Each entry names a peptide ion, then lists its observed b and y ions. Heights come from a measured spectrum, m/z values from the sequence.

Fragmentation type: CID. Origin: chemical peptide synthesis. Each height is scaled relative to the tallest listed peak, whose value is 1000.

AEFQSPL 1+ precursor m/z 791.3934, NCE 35
229.155 20 [y2]
316.187 40 [y3]
348.155 40 [b3]
444.245 30 [y4]
476.214 90 [b4]
563.246 1000 [b5]
591.314 90 [y5]
660.299 30 [b6]

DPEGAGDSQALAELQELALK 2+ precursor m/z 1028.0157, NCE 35
331.234 70 [y3]
342.130 40 [b3]
399.151 30 [b4]
444.318 80 [y4]
470.188 170 [b5]
527.210 150 [b6]
573.361 150 [y5]
642.237 200 [b7]
701.419 280 [y6]
729.269 90 [b8]
764.914 40 [y14++]
793.425 20 [y15++]
814.503 470 [y7]
828.944 30 [y16++]
857.327 630 [b9]
921.976 240 [y18++]
928.364 440 [b10]
943.546 700 [y8]
970.502 300 [y19++]
1014.583 1000 [y9]
1041.448 470 [b11]
1112.485 570 [b12]
1127.667 630 [y10]
1198.704 640 [y11]
1241.528 280 [b13]
1326.763 210 [y12]
1354.612 250 [b14]
1413.795 450 [y13]
1482.671 100 [b15]
1528.822 140 [y14]
1585.843 390 [y15]
1611.713 90 [b16]
1656.880 70 [y16]
1713.902 120 [y17]
1724.797 180 [b17]
1795.834 150 [b18]
1842.944 10 [y18]
1908.919 60 [b19]

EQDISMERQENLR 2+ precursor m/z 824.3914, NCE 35
288.203 10 [y2]
402.246 40 [y3]
408.228 30 [y6++]
538.269 10 [y8++]
581.785 10 [y9++]
638.327 390 [y10++]
659.347 50 [y5]
695.841 30 [y11++]
704.292 10 [b6]
759.870 200 [y12++]
815.448 1000 [y6]
1117.494 10 [b9]
1246.537 60 [b10]
1360.580 10 [b11]

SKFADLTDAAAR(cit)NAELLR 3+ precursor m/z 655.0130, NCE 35
201.147 10 [y3++]
216.134 70 [b2]
217.624 20 [b4++]
288.203 190 [y2]
358.208 20 [y6++]
363.203 30 [b3]
401.287 280 [y3]
434.240 40 [b4]
436.751 70 [y7++]
439.716 30 [b8++]
472.270 140 [y8++]
475.235 60 [b9++]
507.788 80 [y9++]
510.753 170 [b10++]
530.330 410 [y4]
543.307 100 [y10++]
546.272 190 [b11++]
549.267 70 [b5]
601.367 350 [y5]
624.815 400 [b12++]
662.351 70 [b6]
681.836 140 [b13++]
707.886 130 [y13++]
715.410 590 [y6]
717.355 320 [b14++]
763.398 70 [b7]
765.400 110 [y14++]
781.876 190 [b15++]
800.918 250 [y15++]
838.418 320 [b16++]
872.495 180 [y7]
874.452 780 [y16++]
878.425 110 [b8]
894.960 1000 [b17++]
943.532 120 [y8]
949.463 70 [b9]
1014.569 30 [y9]
1020.500 170 [b10]
1091.537 110 [b11]
1248.622 10 [b12]

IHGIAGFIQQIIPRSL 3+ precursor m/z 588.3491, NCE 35
211.132 10 [b4++]
219.134 40 [y2]
236.648 20 [y4++]
246.650 50 [b5++]
251.150 20 [b2]
293.190 20 [y5++]
308.172 10 [b3]
348.695 120 [b7++]
349.732 30 [y6++]
375.235 80 [y3]
405.237 80 [b8++]
413.761 60 [y7++]
421.256 30 [b4]
469.266 240 [b9++]
472.288 1000 [y4]
477.790 100 [y8++]
492.293 40 [b5]
533.296 560 [b10++]
534.332 170 [y9++]
549.314 80 [b6]
636.377 20 [y11++]
646.380 940 [b12++]
671.896 30 [y12++]
694.906 40 [b13++]
696.383 210 [b7]
698.456 230 [y6]
728.438 30 [y13++]
756.948 30 [y14++]
772.957 210 [b14++]
809.467 180 [b8]
816.473 370 [b15++]
825.478 50 [y15++]
826.515 150 [y7]
937.525 60 [b9]
954.573 30 [y8]
1065.584 50 [b10]
1178.668 20 [b11]

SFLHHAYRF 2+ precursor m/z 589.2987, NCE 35
166.086 20 [y1]
235.108 70 [b2]
243.129 10 [b4++]
278.648 50 [y4++]
322.187 80 [y2]
347.177 140 [y5++]
348.192 30 [b3]
415.706 500 [y6++]
428.709 20 [b7++]
472.248 270 [y7++]
485.251 430 [y3]
506.759 1000 [b8++]
545.783 110 [y8++]
556.288 510 [y4]
622.310 120 [b5]
693.347 860 [y5]
830.406 240 [y6]
856.410 50 [b7]
943.490 60 [y7]
1012.511 30 [b8]

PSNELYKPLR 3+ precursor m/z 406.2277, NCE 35
175.119 40 [y1]
185.092 30 [b2]
193.132 30 [y3++]
257.179 40 [y4++]
288.203 30 [y2]
299.135 30 [b3]
338.711 30 [y5++]
385.256 590 [y3]
395.253 170 [y6++]
428.178 80 [b4]
459.774 30 [y7++]
465.240 20 [b8++]
513.351 130 [y4]
516.795 210 [y8++]
521.782 20 [b9++]
541.262 90 [b5]
560.311 1000 [y9++]
676.414 110 [y5]
704.325 50 [b6]
789.498 30 [y6]

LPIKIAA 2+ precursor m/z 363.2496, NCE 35
211.144 80 [b2]
258.181 10 [y5++]
306.708 1000 [y6++]
318.726 40 [b6++]
324.228 10 [b3]
402.271 30 [y4]
515.355 240 [y5]
565.407 10 [b5]
612.408 210 [y6]
636.444 30 [b6]

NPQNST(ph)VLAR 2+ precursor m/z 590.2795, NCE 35
175.119 50 [y1]
212.103 30 [b2]
246.156 220 [y2]
340.162 90 [b3]
359.240 340 [y3]
420.702 30 [y7++]
454.204 60 [b4]
458.309 180 [y4]
484.732 290 [y8++]
533.258 1000 [y9++]
541.237 760 [b5]
639.323 40 [y5]
726.355 110 [y6]
821.319 30 [b7]
840.398 190 [y7]
934.403 50 [b8]
968.456 10 [y8]
1005.440 30 [b9]

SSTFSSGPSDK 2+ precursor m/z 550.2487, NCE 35
175.071 42 [b2]
276.119 83 [b3]
423.187 125 [b4]
446.225 250 [y4]
463.217 583 [y9++]
503.246 500 [y5]
506.733 125 [y10++]
510.219 125 [b5]
590.278 458 [y6]
597.251 83 [b6]
654.273 42 [b7]
677.310 1000 [y7]
824.378 583 [y8]
925.426 417 [y9]
953.385 83 [b10]

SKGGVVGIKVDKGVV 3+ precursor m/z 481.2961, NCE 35
216.134 90 [b2]
217.155 10 [y2]
372.734 50 [y7++]
402.271 30 [y4]
413.761 10 [b9++]
429.246 40 [b5]
457.787 40 [y9++]
463.295 110 [b10++]
507.321 50 [y10++]
517.298 30 [y5]
520.809 20 [b11++]
528.314 30 [b6]
556.856 20 [y11++]
585.336 170 [b7]
613.877 1000 [y13++]
616.366 80 [y6]
662.901 100 [b14++]
677.924 10 [y14++]
698.420 70 [b8]
744.461 40 [y7]
826.515 10 [b9]
914.567 30 [y9]